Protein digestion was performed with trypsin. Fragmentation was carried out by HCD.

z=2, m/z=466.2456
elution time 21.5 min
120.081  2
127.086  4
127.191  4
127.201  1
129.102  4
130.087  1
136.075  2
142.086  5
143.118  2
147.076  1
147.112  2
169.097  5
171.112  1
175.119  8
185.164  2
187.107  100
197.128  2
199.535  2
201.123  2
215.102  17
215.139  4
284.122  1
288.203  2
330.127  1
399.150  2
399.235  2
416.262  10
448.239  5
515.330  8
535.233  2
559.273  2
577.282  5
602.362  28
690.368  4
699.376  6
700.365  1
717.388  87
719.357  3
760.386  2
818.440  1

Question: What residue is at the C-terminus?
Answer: Arginine, i.e. R.

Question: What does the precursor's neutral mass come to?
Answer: With 1.00728 as the proton mass, (m/z − 1.00728) × 2 = 930.477 Da.

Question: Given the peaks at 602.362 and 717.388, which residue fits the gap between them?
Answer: Peak-to-peak difference 115.026; matches aspartate (D), residue mass 115.027.

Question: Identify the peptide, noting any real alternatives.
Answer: {"DVDSVQLR": "99%"}

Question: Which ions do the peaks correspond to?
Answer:
m/z 175.12: y1
m/z 187.11: a2
m/z 215.10: b2
m/z 288.20: y2
m/z 330.13: b3
m/z 399.15: b4-H2O
m/z 399.24: y3-NH3
m/z 416.26: y3
m/z 515.33: y4
m/z 602.36: y5
m/z 699.38: y6-H2O
m/z 700.37: y6-NH3
m/z 717.39: y6